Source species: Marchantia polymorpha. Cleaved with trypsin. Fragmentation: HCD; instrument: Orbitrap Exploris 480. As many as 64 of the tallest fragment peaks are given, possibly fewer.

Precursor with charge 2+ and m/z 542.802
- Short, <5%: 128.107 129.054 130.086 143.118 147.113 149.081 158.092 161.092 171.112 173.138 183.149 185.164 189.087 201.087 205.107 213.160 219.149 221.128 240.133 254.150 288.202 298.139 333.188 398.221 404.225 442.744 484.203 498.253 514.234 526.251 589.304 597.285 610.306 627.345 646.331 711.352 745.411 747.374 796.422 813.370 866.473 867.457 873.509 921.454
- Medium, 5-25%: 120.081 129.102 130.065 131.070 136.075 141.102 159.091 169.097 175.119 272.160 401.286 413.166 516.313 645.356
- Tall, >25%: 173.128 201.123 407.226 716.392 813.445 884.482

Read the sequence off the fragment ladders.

Neutral mass 1083.589 Da (precursor m/z 542.802, 2+).

y series, read from the C-terminus, beginning at water plus a proton (19.018):
y1 175.119: +156.101 = R
y2 288.202: +113.083 = L/I
y3 401.286: +113.084 = L/I
y4 516.313: +115.027 = D
y5 645.356: +129.043 = E
y6 716.392: +71.036 = A
y7 813.445: +97.053 = P
y8 884.482: +71.037 = A
Subtract the last y ion from the whole peptide (MH+): 200.11 = a gap (could be L/I + S, or T + V, in either order)

b ions in order from the N-terminus, measured from a proton (1.007):
b2 201.123: +200.116 = a gap (could be L/I + S, or T + V, in either order)
b3 272.160: +71.037 = A

What the steps support is <gap 200.116>APAEDLLR; they leave the rest open. Read L as L or I.

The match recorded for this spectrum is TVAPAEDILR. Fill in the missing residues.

Gap 200.116 -> TV (200.116)
Total: 1083.592 Da calculated, 1083.589 Da from the precursor.

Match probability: 99%
Identified fragments:
| m/z | ion |
|---|---|
| 141.10 | internal AP-28 |
| 143.12 | internal VA-28 |
| 158.09 | y1-17 |
| 169.10 | internal AP |
| 171.11 | internal VA |
| 173.13 | a2 |
| 175.12 | y1 |
| 201.09 | internal AE |
| 201.12 | b2 |
| 240.13 | internal APA |
| 254.15 | b3-18 |
| 272.16 | b3 |
| 288.20 | y2 |
| 298.14 | internal PAE |
| 398.22 | y7-18^2 |
| 401.29 | y3 |
| 407.23 | y7^2 |
| 413.17 | internal PAED |
| 442.74 | y8^2 |
| 516.31 | y4 |
| 526.25 | internal PAEDI |
| 627.35 | y5-18 |
| 645.36 | y5 |
| 716.39 | y6 |
| 796.42 | y7-17 |
| 813.45 | y7 |
| 866.47 | y8-18 |
| 867.46 | y8-17 |
| 884.48 | y8 |